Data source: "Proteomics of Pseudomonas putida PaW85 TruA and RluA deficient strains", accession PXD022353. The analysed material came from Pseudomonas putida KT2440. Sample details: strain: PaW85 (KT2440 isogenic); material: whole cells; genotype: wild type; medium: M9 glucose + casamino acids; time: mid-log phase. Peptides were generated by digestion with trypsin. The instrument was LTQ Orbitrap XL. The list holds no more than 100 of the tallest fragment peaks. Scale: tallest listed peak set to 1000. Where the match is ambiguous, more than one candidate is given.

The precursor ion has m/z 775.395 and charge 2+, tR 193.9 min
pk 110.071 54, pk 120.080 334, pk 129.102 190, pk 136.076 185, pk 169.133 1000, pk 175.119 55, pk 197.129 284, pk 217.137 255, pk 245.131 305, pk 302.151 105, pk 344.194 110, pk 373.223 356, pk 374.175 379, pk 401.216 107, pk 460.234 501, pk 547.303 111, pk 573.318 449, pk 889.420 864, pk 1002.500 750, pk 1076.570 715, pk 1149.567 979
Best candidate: FGPVFLNSDLPMGR
How sure: secure, 99%
Runners-up: none
PTMs: none; Share of listed intensity explained: 73%; Bond coverage: 7 of 13; Observed mass: 1548.775 Da
Peak annotations: 169.133 -> PV-28 internal, 1149.567 -> y10, 889.420 -> y8, 1002.500 -> y9, 460.234 -> y4, 573.318 -> y5, 373.223 -> a4, 120.080 -> imm(F), 197.129 -> PV internal, 344.194 -> PVF internal, 401.216 -> b4, 302.151 -> b3, 175.119 -> y1